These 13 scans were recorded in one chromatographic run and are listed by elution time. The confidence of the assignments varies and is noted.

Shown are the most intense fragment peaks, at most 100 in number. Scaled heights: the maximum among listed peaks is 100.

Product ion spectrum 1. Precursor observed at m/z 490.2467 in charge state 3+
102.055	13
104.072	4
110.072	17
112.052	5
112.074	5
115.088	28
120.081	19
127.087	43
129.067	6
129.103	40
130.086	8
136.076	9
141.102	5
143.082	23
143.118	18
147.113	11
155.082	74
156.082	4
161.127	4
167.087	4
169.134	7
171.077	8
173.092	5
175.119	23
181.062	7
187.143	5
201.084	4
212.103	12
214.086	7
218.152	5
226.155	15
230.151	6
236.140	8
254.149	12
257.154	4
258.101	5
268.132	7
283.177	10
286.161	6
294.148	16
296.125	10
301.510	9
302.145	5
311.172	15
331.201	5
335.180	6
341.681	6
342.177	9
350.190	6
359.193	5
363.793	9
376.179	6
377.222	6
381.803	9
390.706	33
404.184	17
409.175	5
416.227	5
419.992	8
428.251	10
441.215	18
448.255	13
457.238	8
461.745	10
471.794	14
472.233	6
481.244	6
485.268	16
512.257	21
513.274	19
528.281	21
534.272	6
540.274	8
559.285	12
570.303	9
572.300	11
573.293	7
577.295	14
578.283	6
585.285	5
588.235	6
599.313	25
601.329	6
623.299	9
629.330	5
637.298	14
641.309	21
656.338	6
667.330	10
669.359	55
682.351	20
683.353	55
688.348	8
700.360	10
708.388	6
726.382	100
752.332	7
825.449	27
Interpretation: AANK[Methyl]EATQEAFM[Oxidation]K [leaning, 65%]; or AANKE[Methyl]ATQEAFM[Oxidation]K [doubtful, 25%]
The site of the modification is ambiguous.
Identified fragments, assuming the first:
129.103: y1-18
115.088: a2
599.313: b6
143.082: b2
528.281: b5
512.257: y4
682.351: b7-18
120.081: Imm-F
441.215: y3
294.148: y2
577.295: y5-64
448.255: y4-64
102.055: Imm-E
147.113: y1
700.360: b7
342.177: b7-17^2
130.086: y1-17
752.332: y6-17
376.179: y6-18^2
230.151: y2-64
341.681: b7-18^2

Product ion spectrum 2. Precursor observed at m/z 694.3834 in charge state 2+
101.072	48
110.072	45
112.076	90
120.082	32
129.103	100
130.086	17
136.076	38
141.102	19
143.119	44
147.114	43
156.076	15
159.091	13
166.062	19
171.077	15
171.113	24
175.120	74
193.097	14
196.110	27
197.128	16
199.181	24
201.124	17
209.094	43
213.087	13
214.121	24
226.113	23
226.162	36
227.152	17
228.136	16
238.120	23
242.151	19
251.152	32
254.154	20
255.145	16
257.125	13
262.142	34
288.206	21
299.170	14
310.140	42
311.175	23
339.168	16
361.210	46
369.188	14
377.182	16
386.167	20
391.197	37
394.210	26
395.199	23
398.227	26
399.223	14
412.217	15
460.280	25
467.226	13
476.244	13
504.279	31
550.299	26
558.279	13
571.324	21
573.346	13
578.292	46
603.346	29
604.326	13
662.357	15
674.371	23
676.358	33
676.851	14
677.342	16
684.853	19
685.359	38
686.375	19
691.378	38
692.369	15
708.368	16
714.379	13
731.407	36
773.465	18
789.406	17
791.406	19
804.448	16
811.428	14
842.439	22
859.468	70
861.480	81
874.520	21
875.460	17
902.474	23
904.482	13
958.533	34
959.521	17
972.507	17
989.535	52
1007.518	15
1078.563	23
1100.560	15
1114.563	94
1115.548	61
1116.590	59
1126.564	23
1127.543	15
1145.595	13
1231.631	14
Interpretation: K[Formyl]GGDQTSLLVVDK [leaning, 75%]
Identified fragments:
129.103: a1
101.072: Imm-Q
361.210: y3
147.114: y1
685.359: precursor-18^2
262.142: y2
196.110: b2-18
550.299: y10-18^2
460.280: y4
214.121: b2
874.520: y8
386.167: b4
773.465: y7
130.086: y1-17
1231.631: y12

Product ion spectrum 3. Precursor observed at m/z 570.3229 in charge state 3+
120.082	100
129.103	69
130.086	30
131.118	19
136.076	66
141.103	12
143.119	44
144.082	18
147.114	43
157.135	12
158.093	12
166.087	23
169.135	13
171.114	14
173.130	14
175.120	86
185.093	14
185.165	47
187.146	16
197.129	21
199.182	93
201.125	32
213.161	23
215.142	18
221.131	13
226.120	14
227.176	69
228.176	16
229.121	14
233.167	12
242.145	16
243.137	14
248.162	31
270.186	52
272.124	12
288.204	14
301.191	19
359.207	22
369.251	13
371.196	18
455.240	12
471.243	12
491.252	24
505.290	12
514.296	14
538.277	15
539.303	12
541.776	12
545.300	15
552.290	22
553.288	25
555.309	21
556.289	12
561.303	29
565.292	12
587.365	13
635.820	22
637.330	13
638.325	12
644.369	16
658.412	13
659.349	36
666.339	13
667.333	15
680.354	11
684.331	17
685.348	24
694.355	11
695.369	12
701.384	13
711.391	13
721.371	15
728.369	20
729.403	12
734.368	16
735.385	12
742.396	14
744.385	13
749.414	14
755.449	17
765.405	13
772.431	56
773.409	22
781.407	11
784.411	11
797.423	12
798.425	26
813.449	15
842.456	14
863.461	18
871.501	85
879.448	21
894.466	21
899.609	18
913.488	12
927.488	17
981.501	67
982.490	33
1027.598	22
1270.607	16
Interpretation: LLIVSTTPYSEK[Methyl]DTK [tentative, 55%]; or LLIVSTTPYSE[Methyl]KDTK [doubtful, 20%]; or LLIVSTTPYSEKD[Methyl]TK [doubtful, 15%]
The site of the modification is ambiguous.
Identified fragments, assuming the first:
199.182: a2
129.103: y1-18
227.176: b2
981.501: y8
136.076: Imm-Y
147.114: y1
248.162: y2
130.086: y1-17
798.425: y14^2
491.252: y8^2
685.348: y12^2
773.409: b14-17^2
635.820: y11^2
1270.607: y11
721.371: y6
505.290: y4
541.776: y9^2

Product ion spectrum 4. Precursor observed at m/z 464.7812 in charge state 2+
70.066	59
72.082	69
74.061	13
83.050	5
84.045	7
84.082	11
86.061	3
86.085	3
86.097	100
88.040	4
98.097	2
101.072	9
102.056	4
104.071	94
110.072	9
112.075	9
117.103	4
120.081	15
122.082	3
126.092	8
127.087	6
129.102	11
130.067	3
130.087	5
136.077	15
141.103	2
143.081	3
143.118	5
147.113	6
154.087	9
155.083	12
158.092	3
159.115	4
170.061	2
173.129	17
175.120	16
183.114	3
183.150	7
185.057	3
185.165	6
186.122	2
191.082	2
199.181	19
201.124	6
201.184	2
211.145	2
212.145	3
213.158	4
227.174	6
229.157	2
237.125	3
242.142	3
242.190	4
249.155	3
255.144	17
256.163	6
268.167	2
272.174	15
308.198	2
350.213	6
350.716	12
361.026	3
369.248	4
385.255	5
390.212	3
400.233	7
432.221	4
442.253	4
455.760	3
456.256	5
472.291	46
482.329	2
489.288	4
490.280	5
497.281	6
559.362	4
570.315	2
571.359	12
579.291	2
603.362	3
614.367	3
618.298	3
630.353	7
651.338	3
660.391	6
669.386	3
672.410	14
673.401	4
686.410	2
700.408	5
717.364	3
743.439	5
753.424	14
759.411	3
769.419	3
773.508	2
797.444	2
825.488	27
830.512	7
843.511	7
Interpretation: unassigned

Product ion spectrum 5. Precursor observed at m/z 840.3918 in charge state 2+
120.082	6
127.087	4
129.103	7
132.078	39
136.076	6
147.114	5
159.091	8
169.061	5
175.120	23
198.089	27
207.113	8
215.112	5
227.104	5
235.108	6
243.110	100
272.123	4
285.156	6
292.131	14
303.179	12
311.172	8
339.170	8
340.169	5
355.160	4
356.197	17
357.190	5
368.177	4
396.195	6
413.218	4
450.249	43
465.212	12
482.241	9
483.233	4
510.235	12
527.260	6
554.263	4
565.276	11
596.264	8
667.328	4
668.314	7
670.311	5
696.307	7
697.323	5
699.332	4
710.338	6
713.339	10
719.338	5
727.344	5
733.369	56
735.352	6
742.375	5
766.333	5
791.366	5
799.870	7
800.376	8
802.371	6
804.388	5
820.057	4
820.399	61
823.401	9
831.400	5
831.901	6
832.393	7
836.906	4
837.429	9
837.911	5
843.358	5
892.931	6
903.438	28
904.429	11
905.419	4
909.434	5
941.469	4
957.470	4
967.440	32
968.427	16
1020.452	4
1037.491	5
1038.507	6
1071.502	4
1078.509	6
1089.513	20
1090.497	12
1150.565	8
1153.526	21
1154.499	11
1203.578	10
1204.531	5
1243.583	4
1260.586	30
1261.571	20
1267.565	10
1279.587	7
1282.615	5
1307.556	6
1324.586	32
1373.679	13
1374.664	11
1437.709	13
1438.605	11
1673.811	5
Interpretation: [Carbamidomethyl]-GQLGNWM[Oxidation]SPADFQR [tentative, 60%]
Identified fragments:
243.110: b2
820.399: y7
733.369: y6
450.249: y3
1324.586: y11
967.440: y8
1260.586: y11-64
903.438: y8-64
175.120: y1
1153.526: y9
1089.513: y9-64
356.197: b3
510.235: b5-17
303.179: y2
565.276: y4
1267.565: y10
713.339: b6
339.170: b3-17
159.091: Imm-W
696.307: b6-17
120.082: Imm-F
710.338: y12-18^2
285.156: internal-LGN
527.260: b5
1307.556: y11-17
396.195: b4-17
215.112: a2
719.338: y12^2
843.358: b7-17
413.218: b4

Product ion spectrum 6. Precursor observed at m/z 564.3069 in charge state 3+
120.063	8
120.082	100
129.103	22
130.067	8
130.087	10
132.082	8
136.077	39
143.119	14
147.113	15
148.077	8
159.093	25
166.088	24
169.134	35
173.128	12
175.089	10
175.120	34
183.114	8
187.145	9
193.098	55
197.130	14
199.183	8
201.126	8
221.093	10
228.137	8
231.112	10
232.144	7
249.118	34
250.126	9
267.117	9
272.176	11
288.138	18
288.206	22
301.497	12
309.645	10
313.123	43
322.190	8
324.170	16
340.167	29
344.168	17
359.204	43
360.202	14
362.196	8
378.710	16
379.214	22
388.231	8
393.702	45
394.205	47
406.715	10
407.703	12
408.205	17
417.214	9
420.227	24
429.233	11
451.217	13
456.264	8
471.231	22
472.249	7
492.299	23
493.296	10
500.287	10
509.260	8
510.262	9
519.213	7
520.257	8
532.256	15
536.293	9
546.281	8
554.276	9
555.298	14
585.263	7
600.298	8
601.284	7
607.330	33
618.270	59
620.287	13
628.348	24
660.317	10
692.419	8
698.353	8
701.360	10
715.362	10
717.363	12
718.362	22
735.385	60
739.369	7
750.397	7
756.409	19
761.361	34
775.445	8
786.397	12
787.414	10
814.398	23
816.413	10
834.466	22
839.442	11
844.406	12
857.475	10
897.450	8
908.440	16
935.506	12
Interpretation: M[Oxidation]PK[Dimethyl]VQQTVQDLFGR [tentative, 45%]; or MP[Oxidation]K[Dimethyl]VQQTVQDLFGR [tentative, 40%]
The site of the modification is ambiguous.
Identified fragments, assuming the first:
120.082: Imm-F
735.385: y6
175.120: y1
607.330: y5
628.348: b5
420.227: b7-18^2
492.299: y4
379.214: y3
718.362: y6-17
834.466: y7
756.409: b6
378.710: b6^2
717.363: y6-18
935.506: y8
839.442: b7-18
429.233: b7^2
500.287: b4
857.475: b7
600.298: b10^2
750.397: b13-17^2
232.144: y2
739.369: b6-17

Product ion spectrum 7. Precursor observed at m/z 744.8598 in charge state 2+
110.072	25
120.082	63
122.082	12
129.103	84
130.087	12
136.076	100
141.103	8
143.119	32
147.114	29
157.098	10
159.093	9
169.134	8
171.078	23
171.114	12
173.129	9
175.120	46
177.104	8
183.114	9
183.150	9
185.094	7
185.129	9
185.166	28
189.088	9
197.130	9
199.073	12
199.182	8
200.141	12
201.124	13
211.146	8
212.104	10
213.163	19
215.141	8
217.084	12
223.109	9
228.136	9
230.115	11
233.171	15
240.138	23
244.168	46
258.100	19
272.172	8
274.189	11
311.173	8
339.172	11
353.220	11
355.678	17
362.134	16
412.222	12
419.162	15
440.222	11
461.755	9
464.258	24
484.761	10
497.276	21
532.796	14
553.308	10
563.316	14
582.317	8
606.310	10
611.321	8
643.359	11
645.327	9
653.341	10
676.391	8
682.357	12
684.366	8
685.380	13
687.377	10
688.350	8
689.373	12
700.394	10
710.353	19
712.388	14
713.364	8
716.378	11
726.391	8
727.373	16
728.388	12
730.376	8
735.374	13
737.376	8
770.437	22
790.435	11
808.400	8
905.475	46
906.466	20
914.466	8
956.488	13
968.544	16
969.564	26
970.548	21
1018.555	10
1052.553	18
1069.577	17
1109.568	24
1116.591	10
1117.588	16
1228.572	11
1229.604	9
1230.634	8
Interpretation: ESYGFN[Deamidated]NIVGYPK [tentative, 50%]; or ESYGFNN[Deamidated]IVGYPK [tentative, 45%]
The site of the modification is ambiguous.
Identified fragments, assuming the first:
136.076: Imm-Y
129.103: y1-18
120.082: Imm-F
244.168: y2
905.475: y8
147.114: y1
464.258: y4
1109.568: y10
1052.553: y9
362.134: b3-18
419.162: b4-18
563.316: y5
130.087: y1-17
199.073: b2-18
217.084: b2
790.435: y7
189.088: a2
676.391: y6

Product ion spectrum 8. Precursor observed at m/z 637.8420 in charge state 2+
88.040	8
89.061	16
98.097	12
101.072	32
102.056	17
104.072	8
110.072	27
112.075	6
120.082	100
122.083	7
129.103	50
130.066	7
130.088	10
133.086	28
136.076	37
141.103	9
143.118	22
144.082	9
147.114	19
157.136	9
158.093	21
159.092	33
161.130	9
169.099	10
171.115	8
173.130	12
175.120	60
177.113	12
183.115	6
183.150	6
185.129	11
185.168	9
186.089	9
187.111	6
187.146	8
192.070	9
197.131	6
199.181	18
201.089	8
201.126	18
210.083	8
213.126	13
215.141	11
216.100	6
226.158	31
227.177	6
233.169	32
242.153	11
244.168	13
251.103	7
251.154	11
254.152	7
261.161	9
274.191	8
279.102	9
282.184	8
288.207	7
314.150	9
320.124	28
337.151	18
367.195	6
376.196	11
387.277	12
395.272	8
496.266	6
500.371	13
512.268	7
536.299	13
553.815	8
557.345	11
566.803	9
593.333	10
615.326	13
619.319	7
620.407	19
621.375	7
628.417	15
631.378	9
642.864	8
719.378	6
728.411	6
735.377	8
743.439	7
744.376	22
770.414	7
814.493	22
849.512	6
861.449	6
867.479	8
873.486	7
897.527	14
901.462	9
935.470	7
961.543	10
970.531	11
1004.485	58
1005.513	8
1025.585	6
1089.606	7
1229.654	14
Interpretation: NAQM[Oxidation]WQLLVR [fairly confident, 85%]
Identified fragments:
175.120: y1
159.092: Imm-W
101.072: Imm-Q
814.493: y6
158.093: a2
628.417: y5
500.371: y4
387.277: y3
961.543: y7
186.089: b2
314.150: b3
274.191: y2
1089.606: y8

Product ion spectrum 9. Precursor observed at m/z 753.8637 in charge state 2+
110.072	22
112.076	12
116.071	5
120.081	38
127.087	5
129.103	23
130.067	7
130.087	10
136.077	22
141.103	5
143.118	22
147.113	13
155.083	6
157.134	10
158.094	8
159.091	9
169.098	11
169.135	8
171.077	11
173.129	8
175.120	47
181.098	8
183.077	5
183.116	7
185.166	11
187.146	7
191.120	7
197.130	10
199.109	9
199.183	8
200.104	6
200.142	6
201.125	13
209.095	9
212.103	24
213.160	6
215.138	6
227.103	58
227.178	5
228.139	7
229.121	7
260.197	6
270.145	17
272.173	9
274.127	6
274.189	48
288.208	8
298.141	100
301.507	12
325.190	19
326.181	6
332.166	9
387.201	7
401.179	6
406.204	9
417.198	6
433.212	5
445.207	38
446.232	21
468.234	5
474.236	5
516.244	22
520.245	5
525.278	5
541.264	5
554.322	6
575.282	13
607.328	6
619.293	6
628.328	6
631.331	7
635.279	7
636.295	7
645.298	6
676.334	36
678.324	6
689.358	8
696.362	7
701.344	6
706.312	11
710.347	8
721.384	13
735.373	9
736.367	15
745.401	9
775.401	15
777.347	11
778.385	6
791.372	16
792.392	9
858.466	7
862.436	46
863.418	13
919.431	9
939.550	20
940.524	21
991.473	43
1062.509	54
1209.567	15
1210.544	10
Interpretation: [Formyl]-TPAFAESVTEGDVR [fairly confident, 90%]
Identified fragments:
298.141: b3
227.103: b2
1062.509: y10
274.189: y2
175.120: y1
862.436: y8
991.473: y9
120.081: Imm-F
445.207: b4
676.334: y6
516.244: b5
446.232: y4
270.145: a3
775.401: y7
1209.567: y11
201.125: internal-VT
575.282: y5
169.098: internal-PA
209.095: b2-18
199.109: a2
173.129: internal-VT-28
158.094: y1-17
183.116: internal-VT-18
417.198: internal-ESVT
645.298: b6
141.103: internal-PA-28

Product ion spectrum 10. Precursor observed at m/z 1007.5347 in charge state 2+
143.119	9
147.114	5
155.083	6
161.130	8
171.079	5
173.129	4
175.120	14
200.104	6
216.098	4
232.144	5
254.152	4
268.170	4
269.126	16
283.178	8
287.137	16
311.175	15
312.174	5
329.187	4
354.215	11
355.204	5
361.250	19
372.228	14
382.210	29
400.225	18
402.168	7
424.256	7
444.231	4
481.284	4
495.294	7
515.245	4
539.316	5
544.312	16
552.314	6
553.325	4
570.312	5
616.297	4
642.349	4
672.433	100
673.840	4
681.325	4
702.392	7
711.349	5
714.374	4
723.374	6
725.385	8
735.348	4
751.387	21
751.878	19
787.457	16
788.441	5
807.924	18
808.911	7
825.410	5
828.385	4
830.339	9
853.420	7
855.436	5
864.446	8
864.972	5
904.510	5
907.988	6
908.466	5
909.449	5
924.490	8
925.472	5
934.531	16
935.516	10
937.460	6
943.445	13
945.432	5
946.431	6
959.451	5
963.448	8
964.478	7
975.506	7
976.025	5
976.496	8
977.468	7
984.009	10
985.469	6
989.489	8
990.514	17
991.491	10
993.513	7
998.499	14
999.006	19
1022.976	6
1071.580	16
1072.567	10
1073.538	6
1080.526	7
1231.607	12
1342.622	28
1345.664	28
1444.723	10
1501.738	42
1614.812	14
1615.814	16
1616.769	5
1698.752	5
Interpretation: no confident match

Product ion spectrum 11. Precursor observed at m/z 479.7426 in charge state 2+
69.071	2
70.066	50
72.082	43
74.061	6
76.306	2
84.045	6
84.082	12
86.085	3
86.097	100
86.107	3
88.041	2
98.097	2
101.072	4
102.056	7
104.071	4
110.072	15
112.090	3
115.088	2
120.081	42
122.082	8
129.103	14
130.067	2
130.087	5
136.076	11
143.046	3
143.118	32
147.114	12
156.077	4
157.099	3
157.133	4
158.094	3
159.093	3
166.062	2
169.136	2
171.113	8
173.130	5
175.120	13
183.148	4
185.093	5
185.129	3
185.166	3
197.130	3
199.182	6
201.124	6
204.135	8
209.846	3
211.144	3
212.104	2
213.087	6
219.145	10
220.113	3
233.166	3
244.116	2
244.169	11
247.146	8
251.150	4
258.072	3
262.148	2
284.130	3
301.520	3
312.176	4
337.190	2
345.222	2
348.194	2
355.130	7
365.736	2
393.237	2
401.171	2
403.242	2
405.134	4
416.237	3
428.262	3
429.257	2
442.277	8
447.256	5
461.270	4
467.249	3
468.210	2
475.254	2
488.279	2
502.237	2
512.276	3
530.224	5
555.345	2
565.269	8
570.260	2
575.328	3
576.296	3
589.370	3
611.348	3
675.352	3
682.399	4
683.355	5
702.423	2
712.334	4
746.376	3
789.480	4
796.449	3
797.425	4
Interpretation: VFFPLC[Trioxidation]GK [leaning, 75%]
Identified fragments:
86.097: Imm-L/I
70.066: Imm-P
72.082: Imm-V
120.081: Imm-F
129.103: y1-18
84.082: Imm-K-17
147.114: y1
247.146: b2
204.135: y2
565.269: y5
355.130: y3
130.087: y1-17
183.148: internal-PL-28
712.334: y6
211.144: internal-PL
468.210: y4

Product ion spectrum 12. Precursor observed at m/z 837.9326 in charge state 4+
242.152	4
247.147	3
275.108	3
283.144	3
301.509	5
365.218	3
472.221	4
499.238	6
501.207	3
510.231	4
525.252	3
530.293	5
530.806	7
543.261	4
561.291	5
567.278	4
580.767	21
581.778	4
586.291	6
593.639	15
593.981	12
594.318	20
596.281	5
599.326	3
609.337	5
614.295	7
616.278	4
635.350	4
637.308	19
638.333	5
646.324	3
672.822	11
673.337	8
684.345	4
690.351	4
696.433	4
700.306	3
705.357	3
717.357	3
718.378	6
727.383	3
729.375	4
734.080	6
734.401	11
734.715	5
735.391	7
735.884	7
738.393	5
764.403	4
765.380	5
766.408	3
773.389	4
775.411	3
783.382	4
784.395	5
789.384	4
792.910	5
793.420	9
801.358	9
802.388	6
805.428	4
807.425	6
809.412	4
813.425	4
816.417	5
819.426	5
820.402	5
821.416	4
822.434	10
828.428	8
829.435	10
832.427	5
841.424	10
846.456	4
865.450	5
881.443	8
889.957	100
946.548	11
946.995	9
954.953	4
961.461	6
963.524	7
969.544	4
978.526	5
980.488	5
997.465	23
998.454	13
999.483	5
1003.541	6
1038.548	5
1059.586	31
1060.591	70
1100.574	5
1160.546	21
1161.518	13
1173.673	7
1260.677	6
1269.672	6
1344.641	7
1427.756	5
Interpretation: SPEEGAETPVYLALLPPDAEGPHGQFVSEK[Dimethyl]R [doubtful, 35%]
Identified fragments:
889.957: y16^2
997.465: b10
1160.546: b11
593.639: y16^3
841.424: y15^2
881.443: y16-17^2
1344.641: b13
735.391: y13^2
1269.672: y11
978.526: y8
784.395: y14-17^2
1038.548: y19^2
792.910: y14^2
530.293: y4-17
832.427: y15-18^2
561.291: y15^3
635.350: y11^2
567.278: internal-PHGQF

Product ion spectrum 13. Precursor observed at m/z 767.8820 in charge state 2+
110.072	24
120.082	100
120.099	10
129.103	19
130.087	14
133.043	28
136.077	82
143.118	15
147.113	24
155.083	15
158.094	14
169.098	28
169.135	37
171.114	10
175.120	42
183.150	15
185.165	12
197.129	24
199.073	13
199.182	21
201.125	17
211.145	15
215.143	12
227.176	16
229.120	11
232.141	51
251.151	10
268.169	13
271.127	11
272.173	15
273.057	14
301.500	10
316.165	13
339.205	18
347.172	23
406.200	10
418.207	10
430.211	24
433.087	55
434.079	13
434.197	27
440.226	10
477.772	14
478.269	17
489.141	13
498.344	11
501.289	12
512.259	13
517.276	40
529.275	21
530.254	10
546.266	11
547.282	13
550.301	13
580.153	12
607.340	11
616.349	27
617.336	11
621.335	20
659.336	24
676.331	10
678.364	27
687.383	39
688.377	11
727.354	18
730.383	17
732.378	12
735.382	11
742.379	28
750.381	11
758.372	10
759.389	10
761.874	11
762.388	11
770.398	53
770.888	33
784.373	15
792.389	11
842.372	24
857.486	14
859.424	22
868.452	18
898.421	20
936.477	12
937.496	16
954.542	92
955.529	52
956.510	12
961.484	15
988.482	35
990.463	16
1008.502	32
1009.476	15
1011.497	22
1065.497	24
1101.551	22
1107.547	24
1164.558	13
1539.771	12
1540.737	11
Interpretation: [Formyl]-ELYLEEALQNER [leaning, 80%]
Identified fragments:
136.077: Imm-Y
175.120: y1
988.482: y8
434.197: b3
659.336: y5
430.211: y7^2
859.424: y7
1101.551: y9
529.275: b4-18
730.383: y6
158.094: y1-17
547.282: b4
546.266: y4
271.127: b2
406.200: a3
676.331: b5
418.207: y3

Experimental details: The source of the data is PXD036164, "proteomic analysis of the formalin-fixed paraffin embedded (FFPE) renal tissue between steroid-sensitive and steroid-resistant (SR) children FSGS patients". The sample derives from Homo sapiens. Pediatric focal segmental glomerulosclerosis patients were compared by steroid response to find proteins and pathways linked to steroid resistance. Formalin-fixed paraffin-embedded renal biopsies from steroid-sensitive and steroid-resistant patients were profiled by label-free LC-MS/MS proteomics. Digestion was done with trypsin. Setup: Q Exactive HF, HCD.